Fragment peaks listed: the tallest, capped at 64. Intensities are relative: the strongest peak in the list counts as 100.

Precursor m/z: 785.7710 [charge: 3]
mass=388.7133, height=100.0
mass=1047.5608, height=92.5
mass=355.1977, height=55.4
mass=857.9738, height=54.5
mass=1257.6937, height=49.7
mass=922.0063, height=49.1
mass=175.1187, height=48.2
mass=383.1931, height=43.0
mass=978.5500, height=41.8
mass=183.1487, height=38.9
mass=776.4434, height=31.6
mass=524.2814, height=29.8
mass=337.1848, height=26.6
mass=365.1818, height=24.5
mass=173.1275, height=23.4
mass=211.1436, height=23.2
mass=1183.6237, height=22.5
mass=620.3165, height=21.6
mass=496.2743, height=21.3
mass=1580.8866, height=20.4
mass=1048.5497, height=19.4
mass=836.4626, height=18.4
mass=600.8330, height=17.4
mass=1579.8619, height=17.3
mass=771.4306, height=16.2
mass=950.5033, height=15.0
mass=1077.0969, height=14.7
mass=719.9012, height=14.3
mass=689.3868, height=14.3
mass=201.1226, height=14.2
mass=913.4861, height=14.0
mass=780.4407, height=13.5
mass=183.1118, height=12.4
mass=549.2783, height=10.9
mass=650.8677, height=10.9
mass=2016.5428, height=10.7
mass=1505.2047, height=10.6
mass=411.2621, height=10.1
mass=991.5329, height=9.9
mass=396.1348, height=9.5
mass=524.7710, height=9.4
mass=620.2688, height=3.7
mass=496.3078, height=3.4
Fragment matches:
  175.1187 y1
  549.2783 y4
  620.3165 y5
  388.7133 y6++
  600.8330 y10++
  383.1931 b4
  496.2743 b5
  1579.8619 b14
  1183.6237 y10-NH3
  719.9012 y12-NH3++
  776.4434 y13-NH3++
  857.9738 y14-NH3++
  922.0063 y15-NH3++
  978.5500 y16-NH3++
  365.1818 b4-H2O
  355.1977 a4
  173.1275 internal SI-CO
  183.1118 internal SI-H2O
  183.1487 internal PL-CO
  201.1226 internal SI
  211.1436 internal PL
Leading candidate: (pyro)-QASILQYLRVPLVDRATC(cam)LR
Confidence: 90%
Modified residues: cyclisation to pyroglutamate on the N-terminus and carbamidomethylation on C18
Formula: C104H175N31O29S
Precursor error: +0.8 ppm
Explained intensity: 62%
Bonds covered: 7 of 19
Protein match: Coagulation factor IX (F9, P16296)
Location: 366-385
Observed mass: 2354.291 Da

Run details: The specimen is from Rattus rattus. Bone decalcified in 10% formic acid; the insoluble pellet was extracted with guanidine hydrochloride, buffer-exchanged, reduced, alkylated, trypsin-digested and C18-desalted; nanoLC-MS/MS on a Q Exactive Plus with a top-10 DDA method. Sample conditions: material: limb bone; extract: acid-insoluble guanidine hydrochloride extract. The protease used was trypsin.